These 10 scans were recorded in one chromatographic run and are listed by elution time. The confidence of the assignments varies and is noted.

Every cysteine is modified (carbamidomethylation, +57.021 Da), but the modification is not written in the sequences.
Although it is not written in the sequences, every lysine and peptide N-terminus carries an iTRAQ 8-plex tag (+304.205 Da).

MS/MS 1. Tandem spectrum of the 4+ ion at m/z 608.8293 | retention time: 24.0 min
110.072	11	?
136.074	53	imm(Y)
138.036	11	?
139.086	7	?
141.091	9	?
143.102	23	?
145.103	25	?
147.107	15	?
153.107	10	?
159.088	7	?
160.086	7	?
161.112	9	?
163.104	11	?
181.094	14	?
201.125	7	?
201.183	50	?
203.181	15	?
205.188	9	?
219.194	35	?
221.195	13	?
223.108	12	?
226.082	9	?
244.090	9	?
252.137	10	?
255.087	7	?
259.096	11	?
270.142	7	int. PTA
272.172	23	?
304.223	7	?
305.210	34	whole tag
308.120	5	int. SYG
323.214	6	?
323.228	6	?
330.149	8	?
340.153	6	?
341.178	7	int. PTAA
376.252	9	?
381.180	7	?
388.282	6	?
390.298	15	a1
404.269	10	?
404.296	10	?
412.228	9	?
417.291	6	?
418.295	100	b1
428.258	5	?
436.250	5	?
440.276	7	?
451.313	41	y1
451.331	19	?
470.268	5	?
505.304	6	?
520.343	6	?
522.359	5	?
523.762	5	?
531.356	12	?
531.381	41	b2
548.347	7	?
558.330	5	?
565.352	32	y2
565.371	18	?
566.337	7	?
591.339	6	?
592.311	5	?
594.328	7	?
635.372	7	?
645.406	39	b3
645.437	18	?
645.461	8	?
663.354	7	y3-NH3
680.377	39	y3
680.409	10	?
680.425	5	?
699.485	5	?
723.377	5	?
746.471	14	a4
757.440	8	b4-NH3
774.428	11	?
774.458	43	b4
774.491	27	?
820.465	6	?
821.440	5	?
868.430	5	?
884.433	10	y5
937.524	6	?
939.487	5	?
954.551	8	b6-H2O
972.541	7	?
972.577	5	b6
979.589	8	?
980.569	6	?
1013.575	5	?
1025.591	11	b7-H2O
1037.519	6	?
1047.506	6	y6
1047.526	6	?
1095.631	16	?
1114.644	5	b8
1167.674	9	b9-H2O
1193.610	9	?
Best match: IINEPTAAALSYGM[Oxidation]N[Deamidated]NK (55%); else IINEPTAAALSYGM[Oxidation]NN[Deamidated]K (45%)
Precursor neutral mass: 2431.288 Da

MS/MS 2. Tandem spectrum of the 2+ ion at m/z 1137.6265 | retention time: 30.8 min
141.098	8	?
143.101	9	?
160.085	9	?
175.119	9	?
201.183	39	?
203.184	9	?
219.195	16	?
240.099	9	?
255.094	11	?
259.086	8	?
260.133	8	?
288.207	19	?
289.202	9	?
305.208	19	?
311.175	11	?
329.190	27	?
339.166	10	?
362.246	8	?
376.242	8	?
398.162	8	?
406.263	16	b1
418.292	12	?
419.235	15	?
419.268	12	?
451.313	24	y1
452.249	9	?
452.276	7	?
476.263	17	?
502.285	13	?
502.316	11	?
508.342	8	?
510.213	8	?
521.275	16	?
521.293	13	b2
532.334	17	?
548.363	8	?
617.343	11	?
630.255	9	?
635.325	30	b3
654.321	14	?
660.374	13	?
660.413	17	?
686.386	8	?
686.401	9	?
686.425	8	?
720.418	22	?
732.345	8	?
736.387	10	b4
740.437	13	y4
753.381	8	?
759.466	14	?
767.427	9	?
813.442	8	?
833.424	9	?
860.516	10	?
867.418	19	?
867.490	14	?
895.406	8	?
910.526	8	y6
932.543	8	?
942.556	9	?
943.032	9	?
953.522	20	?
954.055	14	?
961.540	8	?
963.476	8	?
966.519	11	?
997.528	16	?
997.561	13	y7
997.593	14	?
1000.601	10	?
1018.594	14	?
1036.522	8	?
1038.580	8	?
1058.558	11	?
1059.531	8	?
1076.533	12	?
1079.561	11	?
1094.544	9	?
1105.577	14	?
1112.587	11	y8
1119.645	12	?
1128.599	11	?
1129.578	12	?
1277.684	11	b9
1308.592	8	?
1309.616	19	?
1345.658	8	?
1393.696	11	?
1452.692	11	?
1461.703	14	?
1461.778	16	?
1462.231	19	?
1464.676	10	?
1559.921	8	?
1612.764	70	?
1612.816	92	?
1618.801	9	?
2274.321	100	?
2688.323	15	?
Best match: TN[Deamidated]NTLTIVDSGIGMTK (60%); else TNN[Deamidated]TLTIVDSGIGMTK (30%)
Precursor neutral mass: 2273.238 Da

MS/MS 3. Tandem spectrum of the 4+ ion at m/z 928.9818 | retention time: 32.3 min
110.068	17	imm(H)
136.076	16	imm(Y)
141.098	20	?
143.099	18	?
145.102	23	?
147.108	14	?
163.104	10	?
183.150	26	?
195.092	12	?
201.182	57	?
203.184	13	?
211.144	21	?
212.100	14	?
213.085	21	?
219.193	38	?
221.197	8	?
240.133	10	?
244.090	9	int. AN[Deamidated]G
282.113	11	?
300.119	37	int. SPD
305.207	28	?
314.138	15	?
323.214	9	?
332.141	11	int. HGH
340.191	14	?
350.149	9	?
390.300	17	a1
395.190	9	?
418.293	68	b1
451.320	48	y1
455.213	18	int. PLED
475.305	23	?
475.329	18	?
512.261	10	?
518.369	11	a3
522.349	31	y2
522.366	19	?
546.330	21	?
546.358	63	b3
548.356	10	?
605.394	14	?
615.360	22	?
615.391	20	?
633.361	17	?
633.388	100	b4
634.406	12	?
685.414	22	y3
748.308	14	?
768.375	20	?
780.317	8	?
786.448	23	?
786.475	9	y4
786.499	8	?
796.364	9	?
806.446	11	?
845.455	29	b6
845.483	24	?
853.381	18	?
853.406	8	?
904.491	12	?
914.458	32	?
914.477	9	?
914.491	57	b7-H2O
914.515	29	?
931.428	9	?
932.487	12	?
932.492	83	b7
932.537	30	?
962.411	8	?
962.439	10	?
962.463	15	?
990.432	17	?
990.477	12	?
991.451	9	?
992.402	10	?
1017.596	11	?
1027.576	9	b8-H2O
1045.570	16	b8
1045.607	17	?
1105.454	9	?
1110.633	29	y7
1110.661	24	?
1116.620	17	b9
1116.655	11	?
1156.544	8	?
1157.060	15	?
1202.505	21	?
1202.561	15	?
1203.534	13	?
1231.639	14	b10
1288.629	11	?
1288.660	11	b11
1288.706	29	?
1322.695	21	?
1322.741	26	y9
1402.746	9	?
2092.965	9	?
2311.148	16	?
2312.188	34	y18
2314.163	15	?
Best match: LGASPDSIAN[Deamidated]GIPLEDFGHGHPDPNLTYAK (90%)
Modified residues: deamidation on N10; Precursor neutral mass: 3711.898 Da

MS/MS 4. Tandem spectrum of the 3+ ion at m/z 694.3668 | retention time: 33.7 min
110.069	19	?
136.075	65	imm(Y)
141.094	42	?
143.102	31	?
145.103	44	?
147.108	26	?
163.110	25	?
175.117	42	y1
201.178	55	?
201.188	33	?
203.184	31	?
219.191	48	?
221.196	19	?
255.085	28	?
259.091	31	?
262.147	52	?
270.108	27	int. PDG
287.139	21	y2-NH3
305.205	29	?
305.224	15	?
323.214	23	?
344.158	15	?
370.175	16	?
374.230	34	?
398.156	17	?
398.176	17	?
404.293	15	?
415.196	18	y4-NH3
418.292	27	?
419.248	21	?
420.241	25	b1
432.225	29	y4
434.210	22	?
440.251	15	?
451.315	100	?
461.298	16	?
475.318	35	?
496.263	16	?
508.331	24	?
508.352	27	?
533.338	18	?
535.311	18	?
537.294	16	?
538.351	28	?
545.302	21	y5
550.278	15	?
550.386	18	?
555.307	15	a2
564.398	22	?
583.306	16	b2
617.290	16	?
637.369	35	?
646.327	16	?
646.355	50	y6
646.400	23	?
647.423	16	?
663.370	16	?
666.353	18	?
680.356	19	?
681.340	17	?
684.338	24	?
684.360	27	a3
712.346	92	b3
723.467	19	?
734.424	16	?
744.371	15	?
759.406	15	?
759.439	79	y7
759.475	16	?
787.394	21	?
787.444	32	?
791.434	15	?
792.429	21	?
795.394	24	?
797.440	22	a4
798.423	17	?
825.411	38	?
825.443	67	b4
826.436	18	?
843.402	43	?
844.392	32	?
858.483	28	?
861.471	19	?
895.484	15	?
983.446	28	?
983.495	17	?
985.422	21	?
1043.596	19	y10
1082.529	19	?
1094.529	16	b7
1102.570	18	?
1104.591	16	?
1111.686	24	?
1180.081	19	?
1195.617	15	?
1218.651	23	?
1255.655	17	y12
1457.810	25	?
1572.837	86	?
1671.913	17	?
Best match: N[Deamidated]YELPDGQVITIGAER with an M+1 precursor (90%)
Modified residues: deamidation on N1; Precursor neutral mass: 2080.079 Da (M+1 peak)

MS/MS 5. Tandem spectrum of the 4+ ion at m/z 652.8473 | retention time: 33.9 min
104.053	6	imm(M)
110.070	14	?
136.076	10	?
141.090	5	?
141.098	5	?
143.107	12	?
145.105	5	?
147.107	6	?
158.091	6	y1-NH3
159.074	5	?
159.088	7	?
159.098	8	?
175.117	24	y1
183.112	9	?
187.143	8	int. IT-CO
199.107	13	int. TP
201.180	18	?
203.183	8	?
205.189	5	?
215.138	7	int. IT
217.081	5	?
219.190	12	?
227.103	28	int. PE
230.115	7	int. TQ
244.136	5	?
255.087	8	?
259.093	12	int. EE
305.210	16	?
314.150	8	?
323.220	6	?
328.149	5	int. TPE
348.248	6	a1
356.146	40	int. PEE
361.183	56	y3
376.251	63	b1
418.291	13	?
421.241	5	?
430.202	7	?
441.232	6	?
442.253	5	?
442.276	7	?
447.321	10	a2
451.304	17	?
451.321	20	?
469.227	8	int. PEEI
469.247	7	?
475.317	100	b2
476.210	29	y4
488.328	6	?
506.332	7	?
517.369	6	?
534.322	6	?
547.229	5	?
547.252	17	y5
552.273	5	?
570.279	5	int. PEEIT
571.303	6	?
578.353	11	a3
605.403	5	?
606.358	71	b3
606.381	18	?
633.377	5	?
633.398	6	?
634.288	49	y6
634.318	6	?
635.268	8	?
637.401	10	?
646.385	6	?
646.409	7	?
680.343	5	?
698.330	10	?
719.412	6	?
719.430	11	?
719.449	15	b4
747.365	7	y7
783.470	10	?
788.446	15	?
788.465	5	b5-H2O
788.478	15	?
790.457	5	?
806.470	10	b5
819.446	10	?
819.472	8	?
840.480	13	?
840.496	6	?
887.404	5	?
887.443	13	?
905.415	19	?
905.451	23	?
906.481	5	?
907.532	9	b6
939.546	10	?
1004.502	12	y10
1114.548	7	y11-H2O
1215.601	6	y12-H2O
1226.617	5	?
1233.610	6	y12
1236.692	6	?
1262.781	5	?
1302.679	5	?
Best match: AVMISTPEEITQVGTISAN[Deamidated]GER (85%)
Modified residues: deamidation on N19; Precursor neutral mass: 2607.360 Da

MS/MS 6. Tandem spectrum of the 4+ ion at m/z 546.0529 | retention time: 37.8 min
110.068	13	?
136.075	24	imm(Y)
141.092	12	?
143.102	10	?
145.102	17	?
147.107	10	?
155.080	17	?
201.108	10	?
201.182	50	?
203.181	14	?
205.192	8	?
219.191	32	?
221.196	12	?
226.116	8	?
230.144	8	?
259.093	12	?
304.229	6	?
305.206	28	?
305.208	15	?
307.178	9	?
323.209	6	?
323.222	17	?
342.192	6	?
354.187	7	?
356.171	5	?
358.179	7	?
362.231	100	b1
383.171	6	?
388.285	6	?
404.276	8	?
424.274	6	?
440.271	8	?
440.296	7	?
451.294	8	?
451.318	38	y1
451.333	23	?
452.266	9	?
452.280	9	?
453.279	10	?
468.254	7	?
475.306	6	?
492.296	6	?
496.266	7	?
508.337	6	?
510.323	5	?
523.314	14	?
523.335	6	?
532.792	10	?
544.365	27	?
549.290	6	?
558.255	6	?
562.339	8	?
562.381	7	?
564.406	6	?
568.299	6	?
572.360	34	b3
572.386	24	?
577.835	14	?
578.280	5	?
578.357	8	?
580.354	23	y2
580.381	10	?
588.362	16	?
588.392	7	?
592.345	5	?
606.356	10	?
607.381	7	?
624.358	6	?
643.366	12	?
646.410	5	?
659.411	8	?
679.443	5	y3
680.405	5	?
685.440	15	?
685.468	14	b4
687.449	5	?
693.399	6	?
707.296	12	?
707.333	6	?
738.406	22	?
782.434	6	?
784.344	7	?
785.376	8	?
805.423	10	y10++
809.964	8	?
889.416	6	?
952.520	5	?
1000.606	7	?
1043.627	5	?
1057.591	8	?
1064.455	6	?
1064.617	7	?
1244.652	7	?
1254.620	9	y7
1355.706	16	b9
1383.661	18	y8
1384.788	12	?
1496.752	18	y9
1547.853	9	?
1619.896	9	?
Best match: GPILLEDYQFVEK and a sodium ion in place of a proton (+21.982 Da), position not fixed by the fragments (90%)
From protein: Catalase (Ahy_A08g037744, A0A445BRP0); Precursor neutral mass: 2180.182 Da

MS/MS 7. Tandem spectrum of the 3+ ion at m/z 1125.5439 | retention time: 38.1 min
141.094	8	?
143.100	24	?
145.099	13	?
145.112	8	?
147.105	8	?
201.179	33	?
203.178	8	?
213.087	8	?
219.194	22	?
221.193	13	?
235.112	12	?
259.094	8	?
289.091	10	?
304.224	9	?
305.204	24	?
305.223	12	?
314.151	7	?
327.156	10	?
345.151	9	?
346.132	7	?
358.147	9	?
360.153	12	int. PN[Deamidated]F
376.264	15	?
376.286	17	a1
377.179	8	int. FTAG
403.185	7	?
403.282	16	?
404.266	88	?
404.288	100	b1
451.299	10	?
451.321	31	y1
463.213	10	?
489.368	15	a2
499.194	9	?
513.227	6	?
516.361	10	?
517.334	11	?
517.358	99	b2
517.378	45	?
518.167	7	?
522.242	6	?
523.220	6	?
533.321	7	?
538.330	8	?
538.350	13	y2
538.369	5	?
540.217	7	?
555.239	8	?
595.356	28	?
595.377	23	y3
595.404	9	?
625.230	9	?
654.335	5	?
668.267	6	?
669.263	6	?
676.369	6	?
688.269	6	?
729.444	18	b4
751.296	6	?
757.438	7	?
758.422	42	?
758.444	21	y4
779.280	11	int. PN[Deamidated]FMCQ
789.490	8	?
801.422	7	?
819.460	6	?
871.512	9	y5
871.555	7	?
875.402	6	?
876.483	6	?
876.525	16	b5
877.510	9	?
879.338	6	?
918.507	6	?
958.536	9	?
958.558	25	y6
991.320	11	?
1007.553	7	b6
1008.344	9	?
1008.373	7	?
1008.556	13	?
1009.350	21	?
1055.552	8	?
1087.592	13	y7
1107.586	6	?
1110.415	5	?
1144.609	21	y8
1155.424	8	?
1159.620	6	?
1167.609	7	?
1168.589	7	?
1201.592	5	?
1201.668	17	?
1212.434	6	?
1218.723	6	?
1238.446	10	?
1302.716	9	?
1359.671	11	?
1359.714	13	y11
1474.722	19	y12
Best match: VIPN[Deamidated]FMCQGGDFTAGN[Deamidated]GTGGESIYGSK (55%); else VIPN[Deamidated]FMCQGGDFTAGNGTGGESIYGSK with an M+1 precursor (40%)
Precursor neutral mass: 3373.610 Da

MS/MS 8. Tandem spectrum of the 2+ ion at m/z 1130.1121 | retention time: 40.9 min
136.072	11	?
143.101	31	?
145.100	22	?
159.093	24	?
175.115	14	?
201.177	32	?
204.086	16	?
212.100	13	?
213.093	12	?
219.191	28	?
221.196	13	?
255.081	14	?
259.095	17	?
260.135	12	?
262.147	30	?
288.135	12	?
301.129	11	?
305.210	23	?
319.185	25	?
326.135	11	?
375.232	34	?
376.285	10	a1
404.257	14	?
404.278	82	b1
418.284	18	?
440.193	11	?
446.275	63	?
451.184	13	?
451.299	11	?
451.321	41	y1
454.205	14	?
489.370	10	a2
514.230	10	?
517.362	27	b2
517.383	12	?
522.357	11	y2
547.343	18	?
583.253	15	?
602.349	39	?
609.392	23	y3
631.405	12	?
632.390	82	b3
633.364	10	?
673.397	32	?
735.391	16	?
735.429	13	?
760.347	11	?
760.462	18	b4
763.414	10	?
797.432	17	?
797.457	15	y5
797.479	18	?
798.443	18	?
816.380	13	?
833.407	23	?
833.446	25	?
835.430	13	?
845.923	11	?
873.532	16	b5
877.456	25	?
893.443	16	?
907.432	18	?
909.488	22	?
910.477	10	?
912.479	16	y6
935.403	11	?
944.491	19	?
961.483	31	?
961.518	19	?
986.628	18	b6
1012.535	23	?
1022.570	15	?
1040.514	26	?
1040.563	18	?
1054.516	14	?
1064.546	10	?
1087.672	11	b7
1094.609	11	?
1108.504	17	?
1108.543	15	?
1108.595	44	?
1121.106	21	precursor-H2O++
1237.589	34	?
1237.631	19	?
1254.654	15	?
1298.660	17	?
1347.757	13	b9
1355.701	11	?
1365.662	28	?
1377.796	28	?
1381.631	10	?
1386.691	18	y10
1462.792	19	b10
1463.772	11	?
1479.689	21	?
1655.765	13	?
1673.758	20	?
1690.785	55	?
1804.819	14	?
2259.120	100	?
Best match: VLN[Deamidated]QLLTEMDGMSAK (95%); else VLNQ[Deamidated]LLTEMDGMSAK (5%)
Modified residues: deamidation on N3; Precursor neutral mass: 2258.210 Da

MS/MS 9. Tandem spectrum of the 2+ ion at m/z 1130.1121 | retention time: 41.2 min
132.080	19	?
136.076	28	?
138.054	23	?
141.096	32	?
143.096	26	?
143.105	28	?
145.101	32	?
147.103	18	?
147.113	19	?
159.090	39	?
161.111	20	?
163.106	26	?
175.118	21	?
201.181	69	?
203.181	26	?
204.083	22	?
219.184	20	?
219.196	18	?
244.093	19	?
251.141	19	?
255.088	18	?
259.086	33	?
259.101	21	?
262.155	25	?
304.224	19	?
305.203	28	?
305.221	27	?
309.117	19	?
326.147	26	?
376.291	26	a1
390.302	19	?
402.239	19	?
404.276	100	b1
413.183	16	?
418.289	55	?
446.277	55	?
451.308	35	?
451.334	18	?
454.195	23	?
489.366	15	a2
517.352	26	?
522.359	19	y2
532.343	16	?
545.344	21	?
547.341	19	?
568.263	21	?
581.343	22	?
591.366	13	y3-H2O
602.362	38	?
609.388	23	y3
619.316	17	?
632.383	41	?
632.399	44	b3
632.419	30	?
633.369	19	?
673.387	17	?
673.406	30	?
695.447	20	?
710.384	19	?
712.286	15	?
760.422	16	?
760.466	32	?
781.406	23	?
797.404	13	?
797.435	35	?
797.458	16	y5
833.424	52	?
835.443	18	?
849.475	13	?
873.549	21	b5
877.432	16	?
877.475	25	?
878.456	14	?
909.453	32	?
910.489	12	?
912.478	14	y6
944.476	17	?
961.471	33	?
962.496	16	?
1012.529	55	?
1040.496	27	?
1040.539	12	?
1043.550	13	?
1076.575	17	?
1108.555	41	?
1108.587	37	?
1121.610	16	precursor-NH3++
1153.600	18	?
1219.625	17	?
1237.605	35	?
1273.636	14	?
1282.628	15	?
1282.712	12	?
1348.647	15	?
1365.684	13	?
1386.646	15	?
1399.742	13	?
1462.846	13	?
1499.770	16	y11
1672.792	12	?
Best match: VLN[Deamidated]QLLTEMDGMSAK (30%)
Precursor neutral mass: 2258.210 Da

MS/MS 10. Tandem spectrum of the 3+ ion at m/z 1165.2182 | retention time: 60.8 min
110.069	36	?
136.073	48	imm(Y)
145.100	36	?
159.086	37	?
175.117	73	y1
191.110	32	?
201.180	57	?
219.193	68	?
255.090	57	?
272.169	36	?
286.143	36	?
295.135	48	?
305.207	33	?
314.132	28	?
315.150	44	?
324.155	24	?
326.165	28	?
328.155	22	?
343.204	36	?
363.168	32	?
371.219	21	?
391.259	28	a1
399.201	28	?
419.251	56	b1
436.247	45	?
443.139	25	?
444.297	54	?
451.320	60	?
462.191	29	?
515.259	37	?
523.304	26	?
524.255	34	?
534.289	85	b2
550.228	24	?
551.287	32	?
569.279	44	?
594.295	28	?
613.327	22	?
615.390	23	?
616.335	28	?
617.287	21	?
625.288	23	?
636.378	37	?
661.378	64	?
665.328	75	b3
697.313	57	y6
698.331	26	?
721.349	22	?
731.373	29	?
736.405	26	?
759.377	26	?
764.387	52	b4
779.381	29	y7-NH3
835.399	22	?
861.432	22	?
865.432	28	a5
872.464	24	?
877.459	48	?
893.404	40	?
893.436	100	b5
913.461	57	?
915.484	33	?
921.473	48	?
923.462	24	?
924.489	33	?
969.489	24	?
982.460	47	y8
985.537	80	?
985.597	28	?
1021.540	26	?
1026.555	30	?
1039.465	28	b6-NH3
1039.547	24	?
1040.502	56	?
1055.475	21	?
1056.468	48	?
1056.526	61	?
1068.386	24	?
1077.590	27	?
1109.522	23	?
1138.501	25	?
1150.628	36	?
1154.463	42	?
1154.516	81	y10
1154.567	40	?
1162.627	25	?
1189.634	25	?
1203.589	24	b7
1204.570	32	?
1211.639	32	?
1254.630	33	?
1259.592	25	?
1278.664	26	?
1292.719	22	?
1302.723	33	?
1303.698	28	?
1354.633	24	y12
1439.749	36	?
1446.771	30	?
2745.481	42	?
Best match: NDMVEYFGEQLSGFAFTVN[Deamidated]GWVQSYGSR (70%)
Precursor neutral mass: 3492.633 Da

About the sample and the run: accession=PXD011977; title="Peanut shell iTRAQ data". Organism: Arachis hypogaea. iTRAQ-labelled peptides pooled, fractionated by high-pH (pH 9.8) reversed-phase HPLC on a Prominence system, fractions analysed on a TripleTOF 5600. Conditions of this sample: run type: fraction series; material: shell; extract: high-pH reversed-phase peptide fraction; itraq channels: mixed treatment conditions. The peptides come from proteins digested with trypsin. Source instrument: TripleTOF 5600.